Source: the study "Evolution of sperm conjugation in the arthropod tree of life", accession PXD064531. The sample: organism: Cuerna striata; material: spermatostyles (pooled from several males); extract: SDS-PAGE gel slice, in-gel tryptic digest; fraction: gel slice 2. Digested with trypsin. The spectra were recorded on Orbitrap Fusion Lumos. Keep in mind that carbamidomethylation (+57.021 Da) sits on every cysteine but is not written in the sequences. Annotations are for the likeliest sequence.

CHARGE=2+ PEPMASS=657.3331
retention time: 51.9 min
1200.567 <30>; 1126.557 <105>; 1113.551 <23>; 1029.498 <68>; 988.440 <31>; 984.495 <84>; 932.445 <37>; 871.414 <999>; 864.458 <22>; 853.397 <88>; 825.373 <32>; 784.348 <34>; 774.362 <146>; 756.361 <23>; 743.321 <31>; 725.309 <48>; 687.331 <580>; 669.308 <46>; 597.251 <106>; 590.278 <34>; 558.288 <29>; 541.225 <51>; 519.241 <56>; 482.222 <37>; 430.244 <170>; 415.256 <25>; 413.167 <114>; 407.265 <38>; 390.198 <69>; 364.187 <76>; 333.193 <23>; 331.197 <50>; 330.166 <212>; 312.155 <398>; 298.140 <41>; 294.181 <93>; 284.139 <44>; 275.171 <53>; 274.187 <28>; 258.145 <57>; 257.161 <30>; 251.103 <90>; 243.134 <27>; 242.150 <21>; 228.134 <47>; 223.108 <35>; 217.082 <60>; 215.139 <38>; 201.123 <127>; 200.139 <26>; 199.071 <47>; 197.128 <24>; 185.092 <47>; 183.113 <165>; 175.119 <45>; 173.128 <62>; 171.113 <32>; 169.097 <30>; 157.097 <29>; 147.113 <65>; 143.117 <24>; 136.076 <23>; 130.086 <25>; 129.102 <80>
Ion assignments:
y1+	147.11
y2+	275.17
y3+	390.20
y4+	519.24
y5+	590.28
y6+	687.33
y7+	774.36
y8+	871.41
y9+	984.50
y10+	1113.55
y11+	1200.57
b2+	201.12
b3+	330.17
y1-H2O+	129.10
y1-NH3+	130.09
y2-H2O+	257.16
y2-NH3+	258.15
y8-H2O+	853.40
b2-H2O+	183.11
b3-H2O+	312.16
a2+	173.13
internal-PS-CO	157.10
internal-PA	169.10
internal-PS	185.09
internal-SE-H2O	199.07
internal-EL-CO	215.14
internal-SE	217.08
internal-EL	243.13
internal-PAE	298.14
internal-PAED	413.17
internal-PSPAE	482.22
internal-PAEDQ	541.23
internal-PSPAED	597.25
Interpretation: LSELPSPAEDQK
Confidence: near certain, 99%
Mods: none
Elemental formula: C56H92N14O22
Explained intensity: 74%
Bonds covered: 11 of 11
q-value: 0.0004
Protein match: Uncharacterized protein (g.46548, A0A1B6FPI1)
Residues: 46-57
Measured neutral mass: 1312.652 Da
Peptide ends: one end was not made by the enzyme